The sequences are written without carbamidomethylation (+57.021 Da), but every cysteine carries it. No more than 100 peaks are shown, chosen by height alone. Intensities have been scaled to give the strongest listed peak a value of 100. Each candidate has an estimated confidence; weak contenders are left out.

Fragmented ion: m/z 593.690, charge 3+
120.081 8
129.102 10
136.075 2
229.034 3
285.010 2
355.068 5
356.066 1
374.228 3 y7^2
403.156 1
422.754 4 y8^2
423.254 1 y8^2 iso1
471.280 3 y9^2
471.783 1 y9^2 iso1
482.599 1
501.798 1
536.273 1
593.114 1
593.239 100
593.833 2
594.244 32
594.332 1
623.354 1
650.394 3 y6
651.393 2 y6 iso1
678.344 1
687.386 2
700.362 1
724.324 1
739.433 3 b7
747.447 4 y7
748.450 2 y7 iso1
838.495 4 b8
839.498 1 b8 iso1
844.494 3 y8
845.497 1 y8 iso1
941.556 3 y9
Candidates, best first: {"KTPELGIVPPPPIPRPA": "90%"}
Mods: none
Calculated mass: 1778.0454 Da
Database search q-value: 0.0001
Protein: DENN domain-containing protein 1A (DENND1A, Q8TEH3)
Location: 706-722
Organism: Homo sapiens
Precursor neutral mass: 1778.048 Da

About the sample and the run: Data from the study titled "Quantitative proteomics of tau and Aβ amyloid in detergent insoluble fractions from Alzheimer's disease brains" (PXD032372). Organism of origin: Homo sapiens. The sample: material: frontal cortex; clinical group: Alzheimer's disease. Digested with Lys-N. Run on Orbitrap Eclipse, fragmented with HCD.